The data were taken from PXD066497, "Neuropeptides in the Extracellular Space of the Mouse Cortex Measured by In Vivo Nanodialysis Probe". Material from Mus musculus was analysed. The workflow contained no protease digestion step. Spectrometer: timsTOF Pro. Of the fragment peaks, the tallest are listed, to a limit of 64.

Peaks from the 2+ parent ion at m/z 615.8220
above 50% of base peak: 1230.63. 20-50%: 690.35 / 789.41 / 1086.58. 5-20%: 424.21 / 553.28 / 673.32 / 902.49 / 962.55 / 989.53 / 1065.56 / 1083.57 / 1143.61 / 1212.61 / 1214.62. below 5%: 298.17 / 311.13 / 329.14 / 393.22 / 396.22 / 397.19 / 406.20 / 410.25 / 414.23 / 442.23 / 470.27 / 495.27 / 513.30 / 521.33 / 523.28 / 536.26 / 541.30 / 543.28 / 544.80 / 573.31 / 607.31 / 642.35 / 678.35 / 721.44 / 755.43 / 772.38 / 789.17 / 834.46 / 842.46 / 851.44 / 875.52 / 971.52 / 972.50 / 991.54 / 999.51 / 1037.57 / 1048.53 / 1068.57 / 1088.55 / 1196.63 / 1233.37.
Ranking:
- SGPSIVHRKCF - 0.99
Molecular formula: C54H87N17O14S; Calculated monoisotopic mass: 1229.6339 Da; Matched intensity: 83%; Backbone bonds with an ion: 10 of 10; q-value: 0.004; Measured neutral mass: 1229.629 Da; Stretches of unproven order: none
Assignments: b4-H2O+ 311.13; b4+ 329.14; y3+ 397.19; a5+ 414.23; b5-H2O+ 424.21; b5+ 442.23; y8++ 495.27; a6+ 513.30; int(VHRK) 521.33; b6-H2O+ 523.28; y4-NH3+ 536.26; b6+ 541.30; y4+ 553.28; parent-NH3++ 607.31; y5-NH3+ 673.32; b7+ 678.35; y5+ 690.35; y6-NH3+ 772.38; y6+ 789.41; b8+ 834.46; y7+ 902.49; b9+ 962.55; y8-H2O+ 971.52; y8-NH3+ 972.50; y8+ 989.53; b10-NH3+ 1048.53; b10+ 1065.56; y9-H2O+ 1068.57; y9+ 1086.58; y10+ 1143.61; parent+ 1230.63